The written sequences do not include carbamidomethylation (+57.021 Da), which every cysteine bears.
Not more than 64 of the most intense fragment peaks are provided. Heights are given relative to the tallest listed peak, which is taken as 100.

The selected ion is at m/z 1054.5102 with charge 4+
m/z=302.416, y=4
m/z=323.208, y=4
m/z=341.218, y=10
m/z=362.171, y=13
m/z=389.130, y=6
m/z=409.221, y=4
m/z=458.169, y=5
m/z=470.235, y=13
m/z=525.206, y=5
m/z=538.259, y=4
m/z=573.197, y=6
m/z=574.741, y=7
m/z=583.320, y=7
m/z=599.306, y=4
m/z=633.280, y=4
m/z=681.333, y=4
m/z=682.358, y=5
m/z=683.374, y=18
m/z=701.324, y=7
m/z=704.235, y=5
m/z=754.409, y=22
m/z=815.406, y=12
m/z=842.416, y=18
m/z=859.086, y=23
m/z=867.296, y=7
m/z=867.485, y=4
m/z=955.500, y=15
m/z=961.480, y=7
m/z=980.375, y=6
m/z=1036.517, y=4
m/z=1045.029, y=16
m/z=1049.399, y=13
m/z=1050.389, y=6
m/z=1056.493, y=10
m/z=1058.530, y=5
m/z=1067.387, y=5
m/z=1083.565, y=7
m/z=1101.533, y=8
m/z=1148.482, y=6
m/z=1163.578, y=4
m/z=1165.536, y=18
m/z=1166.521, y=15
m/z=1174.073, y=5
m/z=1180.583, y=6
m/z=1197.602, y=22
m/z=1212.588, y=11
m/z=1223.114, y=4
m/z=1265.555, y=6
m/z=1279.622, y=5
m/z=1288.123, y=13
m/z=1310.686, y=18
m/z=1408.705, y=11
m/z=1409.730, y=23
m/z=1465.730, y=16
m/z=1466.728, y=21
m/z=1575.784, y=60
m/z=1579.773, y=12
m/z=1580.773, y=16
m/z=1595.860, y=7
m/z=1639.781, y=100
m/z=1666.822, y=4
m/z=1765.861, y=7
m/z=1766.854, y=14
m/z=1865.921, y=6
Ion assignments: no assignments
Candidate: unassigned
Neutral mass: 4214.012 Da

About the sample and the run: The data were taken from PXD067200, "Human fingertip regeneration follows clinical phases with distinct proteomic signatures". organism=Homo sapiens. Human fingertip amputations were treated with a silicone finger cap with a reservoir from which wound fluid was collected at regular intervals during regeneration. Wound fluid proteomes were profiled by gel-based LC-MS/MS to characterize four clinically defined regeneration phases (coagulation, hypergranulation, proliferation, epithelialization). Each wound fluid sample was separated on a gel and cut into several regions that were measured separately. The sample: material: wound fluid; clinical group: fingertip amputation wound; treatment: silicone finger cap. Digested with trypsin. Mass spectrometer used: Q Exactive HF.